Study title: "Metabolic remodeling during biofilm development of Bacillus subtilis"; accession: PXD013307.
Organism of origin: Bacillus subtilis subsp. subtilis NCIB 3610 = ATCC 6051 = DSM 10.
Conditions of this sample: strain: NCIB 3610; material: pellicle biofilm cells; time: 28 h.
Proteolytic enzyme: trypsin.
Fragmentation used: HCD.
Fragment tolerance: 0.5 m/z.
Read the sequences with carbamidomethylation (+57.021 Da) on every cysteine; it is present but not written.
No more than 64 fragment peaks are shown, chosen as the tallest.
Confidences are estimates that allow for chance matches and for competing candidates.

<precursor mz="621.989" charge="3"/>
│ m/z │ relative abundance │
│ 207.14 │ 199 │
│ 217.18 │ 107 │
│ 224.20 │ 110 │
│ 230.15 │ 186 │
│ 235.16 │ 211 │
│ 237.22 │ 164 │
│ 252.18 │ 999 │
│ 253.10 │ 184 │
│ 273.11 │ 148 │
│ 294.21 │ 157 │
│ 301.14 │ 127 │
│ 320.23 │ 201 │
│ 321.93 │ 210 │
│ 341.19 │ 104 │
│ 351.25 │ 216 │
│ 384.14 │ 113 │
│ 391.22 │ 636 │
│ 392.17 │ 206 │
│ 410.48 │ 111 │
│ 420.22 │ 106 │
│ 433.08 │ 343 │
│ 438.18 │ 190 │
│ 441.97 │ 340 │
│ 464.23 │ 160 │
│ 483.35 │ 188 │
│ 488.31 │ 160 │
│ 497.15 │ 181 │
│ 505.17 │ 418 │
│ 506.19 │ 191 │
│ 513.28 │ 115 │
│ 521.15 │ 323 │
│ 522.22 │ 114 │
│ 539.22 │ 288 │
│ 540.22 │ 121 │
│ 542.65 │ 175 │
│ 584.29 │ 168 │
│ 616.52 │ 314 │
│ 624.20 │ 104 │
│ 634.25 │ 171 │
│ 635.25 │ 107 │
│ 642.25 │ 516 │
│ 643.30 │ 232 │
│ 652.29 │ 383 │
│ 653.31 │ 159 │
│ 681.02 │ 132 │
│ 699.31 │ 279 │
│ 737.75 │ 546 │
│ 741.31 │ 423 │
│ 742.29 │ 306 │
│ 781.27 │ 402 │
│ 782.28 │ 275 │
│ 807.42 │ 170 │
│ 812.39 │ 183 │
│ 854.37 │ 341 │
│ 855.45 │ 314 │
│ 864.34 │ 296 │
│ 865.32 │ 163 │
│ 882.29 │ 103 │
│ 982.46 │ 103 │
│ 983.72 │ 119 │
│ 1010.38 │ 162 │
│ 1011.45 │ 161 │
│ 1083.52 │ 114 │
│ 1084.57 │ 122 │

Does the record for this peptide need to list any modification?
Negative.

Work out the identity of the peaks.
294.21 (y2 +FK); 391.22 (y3 +P); 505.17 (y4 +N); 642.25 (y5 +H); 741.31 (y6 +V); 854.37 (y7 +L); 982.46 (y8 +Q); 1083.52 (y9 +T); 252.18 (b2 +HN); 438.18 (b3 +W); 539.22 (b4 +T); 652.29 (b5 +L); 781.27 (b6 +E); 882.29 (b7 +T); 441.97 (b7++); 1010.38 (b8 +Q); 737.75 (b12++); 521.15 (b4-H2O); 634.25 (b5-H2O); 624.20 (y5-H2O or a5); 864.34 (b7-H2O or y14++); 392.17 (y3 isotope); 506.19 (y4 isotope); 522.22 (b4-H2O isotope); 540.22 (b4 isotope); 643.30 (y5 isotope); 653.31 (b5 isotope)

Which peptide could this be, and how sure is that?
#1 HNWTLETQLVHNPFK, probability 0.99

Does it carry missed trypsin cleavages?
No.

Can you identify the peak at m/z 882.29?
m/z 882.29 is b7: the first 7 residues (HNWTLET), charge 1+.